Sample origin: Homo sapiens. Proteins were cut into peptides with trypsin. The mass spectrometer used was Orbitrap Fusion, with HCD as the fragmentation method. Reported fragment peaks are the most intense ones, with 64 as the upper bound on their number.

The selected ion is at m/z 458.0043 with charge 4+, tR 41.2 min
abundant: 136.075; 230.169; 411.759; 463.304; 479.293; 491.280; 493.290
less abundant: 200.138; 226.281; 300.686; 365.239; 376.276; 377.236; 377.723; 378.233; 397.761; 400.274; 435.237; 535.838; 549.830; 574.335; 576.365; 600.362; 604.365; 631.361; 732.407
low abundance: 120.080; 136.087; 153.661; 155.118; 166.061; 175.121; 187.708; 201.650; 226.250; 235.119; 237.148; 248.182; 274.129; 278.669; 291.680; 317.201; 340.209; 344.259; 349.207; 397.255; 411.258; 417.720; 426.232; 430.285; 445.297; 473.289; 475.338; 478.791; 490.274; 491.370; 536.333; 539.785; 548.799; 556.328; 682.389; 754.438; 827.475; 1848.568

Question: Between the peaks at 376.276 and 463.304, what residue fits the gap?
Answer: For a gap of 87.028, the match is serine (S), with residue mass 87.032.

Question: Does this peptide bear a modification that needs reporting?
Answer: Yes, the peptide carries a TMT 6/10/11-plex tag on the N-terminus and a TMT 6/10/11-plex tag on K12.

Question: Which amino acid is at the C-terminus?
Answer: K = lysine.

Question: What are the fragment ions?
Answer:
y1+ +K[TMT6plex] 376.276
y2+ +S 463.304
y3+ +H 600.362
y3++ 300.686
y4++ +P 349.207
y5+ +G 754.438
y5++ 377.723
y6++ +D 435.237
y8++ +NI 548.799
b1+ +[TMT6plex]-F 377.236
b2+ +N 491.280
b3+ +I 604.365
y2-H2O+ 445.297
y3-H2O++ 291.680
y4-H2O++ 340.209
y6-H2O++ 426.232
y8-H2O++ 539.785
a3+ 576.365
imm(F) 120.080
whole tag 230.169

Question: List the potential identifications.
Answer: [TMT6plex]-FNIENIDGPHSK[TMT6plex]
Match confidence: 0.99

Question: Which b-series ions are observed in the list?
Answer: b1, b2 and b3.